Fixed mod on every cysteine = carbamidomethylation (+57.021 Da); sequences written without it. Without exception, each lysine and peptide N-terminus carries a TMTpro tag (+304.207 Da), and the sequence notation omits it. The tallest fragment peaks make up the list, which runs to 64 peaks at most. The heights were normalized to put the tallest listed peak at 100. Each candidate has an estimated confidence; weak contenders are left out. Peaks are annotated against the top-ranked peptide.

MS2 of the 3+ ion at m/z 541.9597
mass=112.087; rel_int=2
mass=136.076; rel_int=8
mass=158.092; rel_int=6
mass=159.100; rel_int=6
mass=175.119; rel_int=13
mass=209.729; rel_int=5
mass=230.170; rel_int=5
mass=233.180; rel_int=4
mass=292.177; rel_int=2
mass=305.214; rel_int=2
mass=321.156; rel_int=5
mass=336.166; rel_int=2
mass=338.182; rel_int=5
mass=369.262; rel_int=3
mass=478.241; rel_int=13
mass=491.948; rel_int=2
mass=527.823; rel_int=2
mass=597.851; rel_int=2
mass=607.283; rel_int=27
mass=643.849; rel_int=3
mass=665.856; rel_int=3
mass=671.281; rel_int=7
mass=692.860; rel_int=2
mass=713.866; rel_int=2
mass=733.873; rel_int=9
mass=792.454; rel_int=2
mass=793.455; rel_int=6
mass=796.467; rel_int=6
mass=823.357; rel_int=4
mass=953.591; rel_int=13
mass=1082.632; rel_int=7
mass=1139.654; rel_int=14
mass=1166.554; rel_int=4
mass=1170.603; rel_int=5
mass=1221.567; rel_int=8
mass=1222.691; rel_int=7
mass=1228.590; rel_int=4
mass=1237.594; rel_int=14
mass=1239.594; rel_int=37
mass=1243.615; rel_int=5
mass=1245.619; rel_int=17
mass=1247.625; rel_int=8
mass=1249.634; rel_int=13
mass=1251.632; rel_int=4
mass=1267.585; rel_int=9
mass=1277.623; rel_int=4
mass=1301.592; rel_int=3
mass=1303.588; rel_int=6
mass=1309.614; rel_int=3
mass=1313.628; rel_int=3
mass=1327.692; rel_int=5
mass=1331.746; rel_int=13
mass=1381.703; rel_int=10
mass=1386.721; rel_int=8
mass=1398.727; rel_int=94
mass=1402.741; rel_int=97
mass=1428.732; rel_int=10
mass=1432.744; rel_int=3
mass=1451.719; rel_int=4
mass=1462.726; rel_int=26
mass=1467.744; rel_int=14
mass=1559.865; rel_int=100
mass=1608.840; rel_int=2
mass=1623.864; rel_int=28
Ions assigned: 175.119 [y(1) +R]; 338.182 [y(2) +Y]; 671.281 [y(5) +EGM(ox)]; 369.262 [b(1)++ +K]; 953.591 [b(3) +TD]; 1082.632 [b(4) +E]; 1139.654 [b(5) +G]; 643.849 [b(6)++ +M(ox)]; 158.092 [y(1)-NH3]; 321.156 [y(2)-NH3]; 478.241 [y(4)-CH4SO]; 607.283 [y(5)-CH4SO]; 823.357 [y(7)-CH4SO]; 1222.691 [b(6)-CH4SO]; 1623.864 [parent]; 112.087 [imm R-NH3]; 136.076 [imm Y]; 305.214 [tag ion]
ID: KTDEGM(ox)YR 0.90
Mods: oxidation on M6
Formula: C57[13C]14H116N14[15N]4O22S
Share of listed intensity explained: 22%
Bond coverage: 6 of 7
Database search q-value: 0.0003
Precursor neutral mass: 1622.857 Da

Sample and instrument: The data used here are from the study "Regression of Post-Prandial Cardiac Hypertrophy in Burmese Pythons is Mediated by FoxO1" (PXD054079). This sample is of Python bivittatus origin. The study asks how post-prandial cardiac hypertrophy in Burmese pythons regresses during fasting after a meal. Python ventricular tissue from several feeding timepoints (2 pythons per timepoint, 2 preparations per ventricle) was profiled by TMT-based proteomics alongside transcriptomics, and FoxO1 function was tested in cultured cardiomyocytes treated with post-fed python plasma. Sample details: material: heart ventricle tissue; mixed: pooled feeding timepoints (TMT multiplex). Proteolysis was carried out with trypsin. Acquisition was done on Q Exactive HF-X. Note that fragments of known charge are reported as if singly charged.